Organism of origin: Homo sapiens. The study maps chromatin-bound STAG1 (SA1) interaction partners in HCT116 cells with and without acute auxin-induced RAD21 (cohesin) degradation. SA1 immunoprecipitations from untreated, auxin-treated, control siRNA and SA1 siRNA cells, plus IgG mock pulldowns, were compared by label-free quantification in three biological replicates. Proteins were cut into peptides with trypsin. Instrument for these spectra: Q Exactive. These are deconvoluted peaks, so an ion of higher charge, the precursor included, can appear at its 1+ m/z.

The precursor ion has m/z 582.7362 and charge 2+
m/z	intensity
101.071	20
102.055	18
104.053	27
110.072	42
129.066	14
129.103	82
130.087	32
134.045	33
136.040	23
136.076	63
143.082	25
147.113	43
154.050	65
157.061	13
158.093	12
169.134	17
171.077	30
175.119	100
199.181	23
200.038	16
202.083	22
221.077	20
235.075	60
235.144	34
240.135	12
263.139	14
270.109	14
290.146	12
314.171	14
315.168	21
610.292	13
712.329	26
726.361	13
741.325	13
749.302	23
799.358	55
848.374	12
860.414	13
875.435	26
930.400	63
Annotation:
175.119	y1 +R
290.146	y2 +D
712.329	y6
799.358	y7 +S
930.400	y8 +M
235.075	b2 +SM[Oxidation]
158.093	y1-NH3
171.077	b2-CH4SO
104.053	imm M
136.076	imm Y
Top hit: SM[Oxidation]MSSYTADR 0.99
Molecular formula: C45H73N13O19S2
Calculated monoisotopic mass: 1163.4587 Da
Share of listed intensity explained: 38%